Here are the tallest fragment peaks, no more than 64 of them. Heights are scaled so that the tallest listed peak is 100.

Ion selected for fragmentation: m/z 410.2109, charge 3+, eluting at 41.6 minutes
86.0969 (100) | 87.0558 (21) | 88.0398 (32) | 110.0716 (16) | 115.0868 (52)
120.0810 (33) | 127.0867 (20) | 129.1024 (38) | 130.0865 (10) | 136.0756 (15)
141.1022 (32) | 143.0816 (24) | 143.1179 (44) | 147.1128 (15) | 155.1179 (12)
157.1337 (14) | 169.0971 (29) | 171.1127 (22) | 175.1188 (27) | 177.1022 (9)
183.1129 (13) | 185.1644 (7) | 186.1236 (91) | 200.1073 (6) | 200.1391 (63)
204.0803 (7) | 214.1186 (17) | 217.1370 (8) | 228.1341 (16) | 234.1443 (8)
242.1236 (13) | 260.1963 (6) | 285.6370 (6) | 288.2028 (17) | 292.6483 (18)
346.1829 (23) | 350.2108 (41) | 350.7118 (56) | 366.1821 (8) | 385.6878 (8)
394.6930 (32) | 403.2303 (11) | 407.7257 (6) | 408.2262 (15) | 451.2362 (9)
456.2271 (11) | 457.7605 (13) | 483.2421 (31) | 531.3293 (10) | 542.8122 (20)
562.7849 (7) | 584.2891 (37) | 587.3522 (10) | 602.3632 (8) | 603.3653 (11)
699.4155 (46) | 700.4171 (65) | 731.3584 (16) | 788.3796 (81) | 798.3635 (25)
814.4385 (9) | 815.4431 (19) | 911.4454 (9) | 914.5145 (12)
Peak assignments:
86.0969	imm(L/I)
87.0558	a1
110.0716	imm(H)
120.0810	imm(F)
175.1188	y1
186.1236	a2
214.1186	b2
242.1236	y4²⁺
292.6483	y5²⁺
346.1829	y3
366.1821	y6²⁺
385.6878	y7-H2O²⁺
394.6930	y7²⁺
451.2362	y8²⁺
483.2421	y4
584.2891	y5
731.3584	y6
788.3796	y7
Plausible peptides: {"NVNIGFTHNGR": 0.99}
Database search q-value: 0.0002 | Taxon: Segatella baroniae | Precursor neutral mass: 1227.611 Da
Likely interfering peptide: AAGIVDPAKVER [z=3] - b2 143.0816, y3 403.2303, y5 602.3632, y6 699.4155, y7 814.4385

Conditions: The sample was obtained from Segatella baroniae B14. Cleaved with trypsin. Fragment spectra were generated by HCD and measured on Q Exactive HF.